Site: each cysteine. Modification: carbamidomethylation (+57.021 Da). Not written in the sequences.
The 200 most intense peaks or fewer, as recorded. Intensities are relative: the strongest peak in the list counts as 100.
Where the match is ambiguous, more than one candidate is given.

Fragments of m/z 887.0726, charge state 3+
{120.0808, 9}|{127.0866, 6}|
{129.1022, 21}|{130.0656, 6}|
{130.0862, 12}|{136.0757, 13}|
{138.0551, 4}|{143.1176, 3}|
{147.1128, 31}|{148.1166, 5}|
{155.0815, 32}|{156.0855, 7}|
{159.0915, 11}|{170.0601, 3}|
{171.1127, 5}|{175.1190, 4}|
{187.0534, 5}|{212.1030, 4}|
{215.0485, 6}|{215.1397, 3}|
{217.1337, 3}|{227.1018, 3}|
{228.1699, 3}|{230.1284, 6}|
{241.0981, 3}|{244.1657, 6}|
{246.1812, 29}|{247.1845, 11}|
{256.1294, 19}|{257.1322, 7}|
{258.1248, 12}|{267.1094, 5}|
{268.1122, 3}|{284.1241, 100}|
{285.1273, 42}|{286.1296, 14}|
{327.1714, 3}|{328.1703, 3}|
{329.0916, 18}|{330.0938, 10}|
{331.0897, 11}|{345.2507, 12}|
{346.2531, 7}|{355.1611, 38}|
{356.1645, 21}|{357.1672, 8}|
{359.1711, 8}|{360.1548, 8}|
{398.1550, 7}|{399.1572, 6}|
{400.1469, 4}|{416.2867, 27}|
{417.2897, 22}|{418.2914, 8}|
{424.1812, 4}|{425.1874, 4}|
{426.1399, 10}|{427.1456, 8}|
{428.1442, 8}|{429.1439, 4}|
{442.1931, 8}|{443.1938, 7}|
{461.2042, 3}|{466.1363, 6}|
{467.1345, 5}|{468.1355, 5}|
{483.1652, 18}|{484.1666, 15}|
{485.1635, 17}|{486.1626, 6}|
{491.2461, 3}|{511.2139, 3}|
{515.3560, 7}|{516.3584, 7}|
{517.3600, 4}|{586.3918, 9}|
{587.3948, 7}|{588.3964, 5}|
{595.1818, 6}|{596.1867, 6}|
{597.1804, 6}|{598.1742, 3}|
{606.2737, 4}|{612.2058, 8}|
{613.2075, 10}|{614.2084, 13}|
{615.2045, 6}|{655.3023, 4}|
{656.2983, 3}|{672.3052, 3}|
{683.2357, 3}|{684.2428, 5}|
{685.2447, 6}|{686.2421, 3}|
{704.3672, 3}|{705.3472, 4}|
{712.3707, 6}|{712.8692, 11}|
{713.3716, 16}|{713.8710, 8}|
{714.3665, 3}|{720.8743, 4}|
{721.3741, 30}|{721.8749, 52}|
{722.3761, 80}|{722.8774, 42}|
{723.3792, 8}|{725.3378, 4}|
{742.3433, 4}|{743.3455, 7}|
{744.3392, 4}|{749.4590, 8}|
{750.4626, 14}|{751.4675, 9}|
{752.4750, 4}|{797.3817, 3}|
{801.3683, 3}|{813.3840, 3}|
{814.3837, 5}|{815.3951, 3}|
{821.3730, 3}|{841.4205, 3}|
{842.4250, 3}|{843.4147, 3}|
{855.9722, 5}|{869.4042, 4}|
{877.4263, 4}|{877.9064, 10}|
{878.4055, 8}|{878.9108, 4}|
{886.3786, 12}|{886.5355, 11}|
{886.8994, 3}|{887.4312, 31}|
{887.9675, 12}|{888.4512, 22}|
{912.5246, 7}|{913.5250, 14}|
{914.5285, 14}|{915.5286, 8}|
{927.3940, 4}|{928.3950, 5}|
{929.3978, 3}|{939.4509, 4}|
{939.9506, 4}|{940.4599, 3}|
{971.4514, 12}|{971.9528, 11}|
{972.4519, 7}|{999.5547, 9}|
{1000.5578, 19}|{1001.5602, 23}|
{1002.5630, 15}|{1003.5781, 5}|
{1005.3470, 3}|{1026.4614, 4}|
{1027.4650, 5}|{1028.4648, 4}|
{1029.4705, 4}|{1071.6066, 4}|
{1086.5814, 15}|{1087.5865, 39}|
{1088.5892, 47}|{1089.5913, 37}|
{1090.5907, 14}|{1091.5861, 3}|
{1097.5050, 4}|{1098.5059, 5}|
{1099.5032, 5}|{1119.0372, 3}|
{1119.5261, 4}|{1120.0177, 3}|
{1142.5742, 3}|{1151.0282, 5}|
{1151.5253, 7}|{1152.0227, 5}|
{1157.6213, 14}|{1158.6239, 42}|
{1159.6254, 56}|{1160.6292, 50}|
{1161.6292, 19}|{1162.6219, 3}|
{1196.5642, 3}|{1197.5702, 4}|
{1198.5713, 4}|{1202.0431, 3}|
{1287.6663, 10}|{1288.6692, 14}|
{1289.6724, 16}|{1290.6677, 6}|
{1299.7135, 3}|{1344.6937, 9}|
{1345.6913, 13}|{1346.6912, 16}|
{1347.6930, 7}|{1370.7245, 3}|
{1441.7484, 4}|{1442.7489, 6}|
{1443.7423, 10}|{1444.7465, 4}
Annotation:
ion	m/z
y(1) +K	147.1128
y(4) +ENT	491.2461
y(5) +D	606.2737
y(6) +V	705.3472
y(16)++	971.4514
y(19)++ +PFD	1151.0282
y(20)+++ +T	801.3683
b(2) +WA	258.1248
b(3) +T	359.1711
b(17)++	1027.4650
y(1)-H2O	129.1022
y(1)-NH3	130.0862
y(12)-H2O++	742.3433
y(16)-CH4SO++	939.4509
a(2)	230.1284
F immonium	120.0808
W immonium	159.0915
y(1) iso1	148.1166
y(16)-CH4SO++ iso1	939.9506
y(16)-CH4SO++ iso2	940.4599
y(16)++ iso1	971.9528
y(16)++ iso2	972.4519
y(19)++ iso1	1151.5253
y(19)++ iso2	1152.0227
Leading candidate: WATPFDPELTKQDM[+15.9949]FMVDENTK
Confidence in the match: 45%
Other possibilities: WATPFDPELTKQDMFM[+15.9949]VDENTK (40%)
These differ only in where the modification sits.
Neutral mass: 2658.196 Da

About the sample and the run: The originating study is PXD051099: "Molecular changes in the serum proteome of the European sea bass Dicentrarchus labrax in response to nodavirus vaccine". Source organism: Dicentrarchus labrax. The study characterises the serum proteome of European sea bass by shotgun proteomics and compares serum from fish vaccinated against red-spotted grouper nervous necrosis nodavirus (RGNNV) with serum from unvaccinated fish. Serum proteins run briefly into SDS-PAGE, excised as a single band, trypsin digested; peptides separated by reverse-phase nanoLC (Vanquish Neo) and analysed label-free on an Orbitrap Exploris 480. Sample conditions: material: blood serum. Digestion was done with trypsin. The instrument used was Orbitrap Exploris 480.